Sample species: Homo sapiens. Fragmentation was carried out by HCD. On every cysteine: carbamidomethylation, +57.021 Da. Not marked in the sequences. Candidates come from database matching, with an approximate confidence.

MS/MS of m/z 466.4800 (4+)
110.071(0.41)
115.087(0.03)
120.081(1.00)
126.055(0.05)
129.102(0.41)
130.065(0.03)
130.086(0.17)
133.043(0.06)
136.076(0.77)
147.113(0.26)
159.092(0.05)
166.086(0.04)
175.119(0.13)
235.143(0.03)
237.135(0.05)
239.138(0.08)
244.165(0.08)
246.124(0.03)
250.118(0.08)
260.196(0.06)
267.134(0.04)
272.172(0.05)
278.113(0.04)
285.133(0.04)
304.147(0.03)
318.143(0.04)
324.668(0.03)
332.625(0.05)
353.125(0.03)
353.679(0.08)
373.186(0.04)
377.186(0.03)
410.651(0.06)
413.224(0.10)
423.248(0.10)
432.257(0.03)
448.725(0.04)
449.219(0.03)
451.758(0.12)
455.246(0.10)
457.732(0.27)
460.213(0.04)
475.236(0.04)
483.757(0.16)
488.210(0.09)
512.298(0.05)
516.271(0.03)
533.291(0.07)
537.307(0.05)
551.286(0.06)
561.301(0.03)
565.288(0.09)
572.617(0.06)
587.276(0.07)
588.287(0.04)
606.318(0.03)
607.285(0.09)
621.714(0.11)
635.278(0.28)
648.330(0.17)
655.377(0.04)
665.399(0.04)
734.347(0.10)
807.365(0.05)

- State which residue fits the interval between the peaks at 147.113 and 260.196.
  They sit 113.083 apart, and that matches leucine or isoleucine (L/I) (residue mass 113.084).

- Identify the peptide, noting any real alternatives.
  FDRSEVYGPM[+15.9949]KNYLK 90%

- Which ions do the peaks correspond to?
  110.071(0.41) none
115.087(0.03) none
120.081(1.00) F immonium
126.055(0.05) none
129.102(0.41) y1-H2O
130.065(0.03) none
130.086(0.17) y1-NH3
133.043(0.06) none
136.076(0.77) Y immonium
147.113(0.26) y1
159.092(0.05) none
166.086(0.04) none
175.119(0.13) none
235.143(0.03) none
237.135(0.05) none
239.138(0.08) none
244.165(0.08) none
246.124(0.03) none
250.118(0.08) int(NY-CO)
260.196(0.06) y2
267.134(0.04) none
272.172(0.05) none
278.113(0.04) int(NY)
285.133(0.04) none
304.147(0.03) none
318.143(0.04) b5²⁺
324.668(0.03) none
332.625(0.05) none
353.125(0.03) none
353.679(0.08) none
373.186(0.04) none
377.186(0.03) none
410.651(0.06) none
413.224(0.10) none
423.248(0.10) y7-CH4SO²⁺
432.257(0.03) none
448.725(0.04) none
449.219(0.03) none
451.758(0.12) y8-CH4SO²⁺
455.246(0.10) y7²⁺
457.732(0.27) none
460.213(0.04) none
475.236(0.04) none
483.757(0.16) y8²⁺
488.210(0.09) int(DRSE)
512.298(0.05) none
516.271(0.03) none
533.291(0.07) y9-CH4SO²⁺
537.307(0.05) y4
551.286(0.06) none
561.301(0.03) none
565.288(0.09) y9²⁺
572.617(0.06) y14³⁺
587.276(0.07) none
588.287(0.04) none
606.318(0.03) none
607.285(0.09) a5
621.714(0.11) none
635.278(0.28) b5
648.330(0.17) none
655.377(0.04) none
665.399(0.04) y5
734.347(0.10) b6
807.365(0.05) none

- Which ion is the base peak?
  m/z 120.081 is F immonium: the immonium ion of phenylalanine.

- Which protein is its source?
  Aminopeptidase N (ANPEP, P15144), residues 709 to 723.

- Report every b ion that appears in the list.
  b5 and b6.

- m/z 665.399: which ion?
  Ion y5 is the peak at m/z 665.399: the last 5 residues (KNYLK), charge 1+.